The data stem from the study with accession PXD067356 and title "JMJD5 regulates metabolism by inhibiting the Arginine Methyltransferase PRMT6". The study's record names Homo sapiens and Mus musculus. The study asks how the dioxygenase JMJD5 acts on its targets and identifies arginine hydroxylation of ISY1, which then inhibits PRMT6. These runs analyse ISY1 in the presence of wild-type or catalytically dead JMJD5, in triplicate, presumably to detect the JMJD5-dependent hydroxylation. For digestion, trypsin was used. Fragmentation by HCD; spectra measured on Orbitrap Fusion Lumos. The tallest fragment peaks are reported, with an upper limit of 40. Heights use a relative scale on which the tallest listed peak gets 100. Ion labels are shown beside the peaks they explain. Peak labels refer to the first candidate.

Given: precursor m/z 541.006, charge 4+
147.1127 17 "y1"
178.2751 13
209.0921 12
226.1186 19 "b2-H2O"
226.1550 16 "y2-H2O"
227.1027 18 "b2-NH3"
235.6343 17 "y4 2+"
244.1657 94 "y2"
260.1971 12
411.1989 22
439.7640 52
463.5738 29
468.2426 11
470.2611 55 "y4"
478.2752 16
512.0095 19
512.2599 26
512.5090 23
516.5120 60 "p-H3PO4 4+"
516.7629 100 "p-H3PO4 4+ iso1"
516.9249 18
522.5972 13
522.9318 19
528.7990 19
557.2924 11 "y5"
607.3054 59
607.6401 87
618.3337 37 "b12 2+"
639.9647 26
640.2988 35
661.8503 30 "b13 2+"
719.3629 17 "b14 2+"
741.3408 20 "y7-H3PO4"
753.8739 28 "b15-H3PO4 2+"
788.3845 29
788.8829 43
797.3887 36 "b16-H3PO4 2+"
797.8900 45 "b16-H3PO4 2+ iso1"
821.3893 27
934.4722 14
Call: DKPRAAPRAQSGSDS(ph)SPEPK - fair / DKPRAAPRAQSGSDSS(ph)PEPK - speculative
Positional isomers that this scan does not fully resolve.
Species: Homo sapiens